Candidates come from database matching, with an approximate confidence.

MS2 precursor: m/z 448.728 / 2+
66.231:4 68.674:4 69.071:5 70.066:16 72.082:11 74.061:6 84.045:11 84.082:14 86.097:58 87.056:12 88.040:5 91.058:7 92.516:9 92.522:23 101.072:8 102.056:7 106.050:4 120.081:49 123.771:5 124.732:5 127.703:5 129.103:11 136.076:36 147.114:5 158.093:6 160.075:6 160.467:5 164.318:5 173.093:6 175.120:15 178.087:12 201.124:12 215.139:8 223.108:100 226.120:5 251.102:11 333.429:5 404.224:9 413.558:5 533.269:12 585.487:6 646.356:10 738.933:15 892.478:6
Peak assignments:
  223.11 a2
  86.10 immonium L/I
  136.08 immonium Y
  175.12 y1
  533.27 y4
  84.05 immonium E-H2O
  251.10 b2
  646.36 y5
  404.22 y3
  101.07 immonium Q
  102.06 immonium E
  74.06 immonium T
  158.09 y1-NH3
Top hit: SYIEQTR
Posterior probability: 65%
Precursor neutral mass: 895.441 Da

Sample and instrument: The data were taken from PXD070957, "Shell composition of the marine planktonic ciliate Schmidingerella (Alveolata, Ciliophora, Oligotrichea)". About 500–700 shells per sample digested in TEAB with proteinase K plus trypsin, proteinase K alone, or elastase; C18 tip cleanup; nanoUHPLC on an Aurora C18 column; Q Exactive HCD data-dependent acquisition at three scan ranges. Sample conditions: organism: Schmidingerella; strain: SPMC 176; material: shells; medium: artificial seawater with f/2 medium, fed Heterocapsa triquetra and Isochrysis galbana; extract: proteinase K then trypsin digest. Digested with trypsin. Instrument = Q Exactive; fragmentation = HCD.